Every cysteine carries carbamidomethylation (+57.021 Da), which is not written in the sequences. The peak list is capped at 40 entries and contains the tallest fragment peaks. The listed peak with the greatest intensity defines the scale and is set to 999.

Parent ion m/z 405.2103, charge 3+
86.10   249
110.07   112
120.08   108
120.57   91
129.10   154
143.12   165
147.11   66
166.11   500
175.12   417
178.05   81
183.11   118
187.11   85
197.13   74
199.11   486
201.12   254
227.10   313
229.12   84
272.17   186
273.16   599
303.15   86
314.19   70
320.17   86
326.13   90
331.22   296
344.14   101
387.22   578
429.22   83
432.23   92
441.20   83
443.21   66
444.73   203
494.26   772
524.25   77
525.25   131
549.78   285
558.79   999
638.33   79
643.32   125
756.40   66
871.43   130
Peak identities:
- 175.12: y1 +R
- 331.22: y2 +R
- 166.11: y2++
- 273.16: y4++ +VD
- 387.22: y6++ +LD
- 444.73: y7++ +D
- 494.26: y8++ +V
- 558.79: y9++ +E
- 227.10: b2 +PE
- 441.20: b4 +VD
- 314.19: y2-NH3
- 429.22: y3-NH3
- 643.32: y5-NH3
- 756.40: y6-NH3
- 871.43: y7-NH3
- 549.78: y9-H2O++
- 199.11: a2
- 201.12: int. EV-CO
- 229.12: int. EV
- 326.13: int. EVD-H2O
- 344.14: int. EVD
- 443.21: int. VDLD
- 86.10: immonium L/I
Candidates:
1. PEVDLDVDRR - confident
Formula: C50H84N16O19
Precursor error: -0.7 ppm
From protein: Chromosome condensation protein dpy-27 (dpy-27, P48996)
Protein's organism: Caenorhabditis elegans
Precursor neutral mass: 1212.609 Da
Specificity: one end was not made by the enzyme

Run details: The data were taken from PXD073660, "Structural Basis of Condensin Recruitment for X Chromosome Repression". Sample from Caenorhabditis elegans. Sample details: treatment: BS3 cross-linking; dose: 0.5 mM BS3; extract: in-gel trypsin digest of cross-linked bands. The peptides result from digestion with trypsin. Instrument: Orbitrap Ascend.